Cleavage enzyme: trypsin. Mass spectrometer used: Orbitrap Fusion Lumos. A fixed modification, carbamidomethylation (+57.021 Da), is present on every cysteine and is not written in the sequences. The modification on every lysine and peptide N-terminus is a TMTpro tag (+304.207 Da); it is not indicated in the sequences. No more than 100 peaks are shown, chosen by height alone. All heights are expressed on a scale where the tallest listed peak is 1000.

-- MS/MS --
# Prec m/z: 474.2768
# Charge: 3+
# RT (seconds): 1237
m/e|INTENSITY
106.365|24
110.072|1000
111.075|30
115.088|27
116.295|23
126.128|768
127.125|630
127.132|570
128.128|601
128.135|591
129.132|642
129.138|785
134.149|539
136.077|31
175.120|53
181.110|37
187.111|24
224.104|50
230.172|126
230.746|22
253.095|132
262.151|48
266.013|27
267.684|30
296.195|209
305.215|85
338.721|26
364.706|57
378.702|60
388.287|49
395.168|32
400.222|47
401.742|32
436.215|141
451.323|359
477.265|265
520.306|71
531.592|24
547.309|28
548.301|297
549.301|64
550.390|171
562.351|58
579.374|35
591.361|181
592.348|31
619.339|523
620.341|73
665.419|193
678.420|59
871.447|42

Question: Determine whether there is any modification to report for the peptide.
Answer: No reportable modification.

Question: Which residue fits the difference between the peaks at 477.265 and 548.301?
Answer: Observed 71.036, residue mass 71.037, matched to alanine (A).

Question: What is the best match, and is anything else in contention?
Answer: GDAAHDVK
Estimated confidence: firm, 99%

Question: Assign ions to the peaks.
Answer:
110.072	immonium H
111.075	immonium H M+1
126.128	reporter ion
127.125	reporter ion
127.132	reporter ion
128.128	reporter ion
128.135	reporter ion
129.132	reporter ion
129.138	reporter ion
134.149	reporter ion
253.095	HD internal
305.215	cleaved tag
378.702	b(5)^2
395.168	DAAH internal
401.742	y(4)^2
436.215	b(6)^2
451.323	y(1)
477.265	b(2)
520.306	a(3)
548.301	b(3)
549.301	b(3) M+1
550.390	y(2)
619.339	b(4)
620.341	b(4) M+1
665.419	y(3)

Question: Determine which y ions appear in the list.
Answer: y1, y2, y3 and y4.